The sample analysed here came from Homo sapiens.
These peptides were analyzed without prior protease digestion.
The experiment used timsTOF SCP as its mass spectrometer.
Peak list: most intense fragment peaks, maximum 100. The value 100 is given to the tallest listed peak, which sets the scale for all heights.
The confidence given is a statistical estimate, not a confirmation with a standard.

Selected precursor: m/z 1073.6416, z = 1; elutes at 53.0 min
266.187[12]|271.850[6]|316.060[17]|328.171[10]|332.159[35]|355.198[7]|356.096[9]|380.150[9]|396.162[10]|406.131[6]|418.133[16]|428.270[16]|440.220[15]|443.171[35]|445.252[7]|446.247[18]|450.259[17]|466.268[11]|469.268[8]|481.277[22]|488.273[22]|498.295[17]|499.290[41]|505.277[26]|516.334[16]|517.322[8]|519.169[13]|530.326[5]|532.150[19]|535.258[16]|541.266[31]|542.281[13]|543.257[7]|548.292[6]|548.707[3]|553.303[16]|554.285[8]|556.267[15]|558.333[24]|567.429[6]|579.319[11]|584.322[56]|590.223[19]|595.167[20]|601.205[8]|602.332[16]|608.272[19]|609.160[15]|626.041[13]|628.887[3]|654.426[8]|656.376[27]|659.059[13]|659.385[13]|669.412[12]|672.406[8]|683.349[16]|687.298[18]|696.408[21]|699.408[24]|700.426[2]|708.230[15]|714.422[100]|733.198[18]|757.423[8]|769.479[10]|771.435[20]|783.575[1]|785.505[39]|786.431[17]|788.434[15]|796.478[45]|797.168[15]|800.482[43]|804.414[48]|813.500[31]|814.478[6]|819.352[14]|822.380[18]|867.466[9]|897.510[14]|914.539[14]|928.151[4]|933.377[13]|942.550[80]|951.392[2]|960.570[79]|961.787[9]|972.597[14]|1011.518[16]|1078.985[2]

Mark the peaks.
int(PYA) 332.16
b4 445.25
y4-H2O 498.30
y4-NH3 499.29
y4 516.33
b5 558.33
b6-H2O 696.41
y6 700.43
b6 714.42
a7 785.51
b7-NH3 796.48
b7 813.50
b8 942.55
y8 960.57

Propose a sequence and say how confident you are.
IPYALRVEL (99%)